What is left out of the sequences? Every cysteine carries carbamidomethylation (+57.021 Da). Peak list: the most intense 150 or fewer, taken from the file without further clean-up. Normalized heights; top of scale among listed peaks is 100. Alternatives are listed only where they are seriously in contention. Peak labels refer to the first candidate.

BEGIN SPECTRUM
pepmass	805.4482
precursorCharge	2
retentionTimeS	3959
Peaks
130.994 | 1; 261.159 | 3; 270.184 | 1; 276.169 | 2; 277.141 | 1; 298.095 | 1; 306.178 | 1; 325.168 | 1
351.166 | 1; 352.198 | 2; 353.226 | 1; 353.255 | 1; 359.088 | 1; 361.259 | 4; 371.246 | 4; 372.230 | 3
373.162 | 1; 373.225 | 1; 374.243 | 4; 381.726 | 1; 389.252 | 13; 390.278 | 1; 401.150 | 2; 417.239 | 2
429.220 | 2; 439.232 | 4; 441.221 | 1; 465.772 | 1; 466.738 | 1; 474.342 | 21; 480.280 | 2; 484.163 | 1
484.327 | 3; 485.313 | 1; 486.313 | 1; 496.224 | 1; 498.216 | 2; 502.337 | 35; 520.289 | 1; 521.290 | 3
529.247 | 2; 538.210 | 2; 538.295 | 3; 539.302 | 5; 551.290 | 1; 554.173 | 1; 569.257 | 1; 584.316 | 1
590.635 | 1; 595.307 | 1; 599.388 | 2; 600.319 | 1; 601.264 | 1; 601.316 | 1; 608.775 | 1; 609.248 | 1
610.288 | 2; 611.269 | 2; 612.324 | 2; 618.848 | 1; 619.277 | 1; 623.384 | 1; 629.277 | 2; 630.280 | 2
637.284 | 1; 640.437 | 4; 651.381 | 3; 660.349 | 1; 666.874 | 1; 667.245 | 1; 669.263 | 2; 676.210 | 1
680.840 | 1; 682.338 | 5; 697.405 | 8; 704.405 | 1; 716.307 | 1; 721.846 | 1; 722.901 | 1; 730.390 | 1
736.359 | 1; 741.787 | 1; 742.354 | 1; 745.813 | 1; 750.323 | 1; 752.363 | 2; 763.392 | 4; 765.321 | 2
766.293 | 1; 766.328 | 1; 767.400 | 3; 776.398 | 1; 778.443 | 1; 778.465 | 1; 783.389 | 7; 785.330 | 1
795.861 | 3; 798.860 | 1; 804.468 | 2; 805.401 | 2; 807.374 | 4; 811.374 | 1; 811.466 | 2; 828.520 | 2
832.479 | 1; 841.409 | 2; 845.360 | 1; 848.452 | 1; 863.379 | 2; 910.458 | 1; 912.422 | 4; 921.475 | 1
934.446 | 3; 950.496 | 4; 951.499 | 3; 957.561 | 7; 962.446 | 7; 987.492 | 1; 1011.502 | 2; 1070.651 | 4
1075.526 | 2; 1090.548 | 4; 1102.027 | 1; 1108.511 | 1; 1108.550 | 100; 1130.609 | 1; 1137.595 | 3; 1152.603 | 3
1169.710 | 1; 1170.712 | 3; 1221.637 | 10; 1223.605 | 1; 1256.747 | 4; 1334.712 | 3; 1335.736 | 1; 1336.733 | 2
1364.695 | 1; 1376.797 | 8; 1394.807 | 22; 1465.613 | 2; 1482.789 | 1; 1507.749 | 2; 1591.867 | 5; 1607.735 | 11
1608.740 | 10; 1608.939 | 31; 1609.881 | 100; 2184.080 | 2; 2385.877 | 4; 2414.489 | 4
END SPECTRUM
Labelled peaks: {"480.280": "y4", "595.307": "y5 +D", "682.338": "y6 +S", "783.389": "y7 +T", "912.422": "y8 +E", "1011.502": "y9 +V", "1108.550": "y10 +P", "1221.637": "y11 +I", "1334.712": "y12 +I", "276.169": "b2 +KF", "389.252": "b3 +I", "502.337": "b4 +I", "599.388": "b5 +P", "1130.609": "b10", "1364.695": "b12 +SF", "1090.548": "y10-H2O", "371.246": "b3-H2O", "372.230": "b3-NH3", "484.327": "b4-H2O", "485.313": "b4-NH3", "600.319": "b11-H2O 2+", "361.259": "a3", "474.342": "a4", "1609.881": "p", "374.243": "int(FII)", "629.277": "int(PVETSD)", "630.280": "int(PVETSD) isotope"}
Best candidate: KFIIPVETSDSFVK (confidence 0.99)
Chemical formula: C76H120N16O22
Theoretical neutral mass: 1608.8763 Da
Mass error: +3.4 ppm
Explained intensity: 53%
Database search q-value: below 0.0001
Neutral mass: 1608.882 Da
Order not shown by the fragments: K1-F2, S11-F12, V13-K14

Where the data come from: The proteins were cleaved with trypsin. Mass spectrometer used: timsTOF Pro.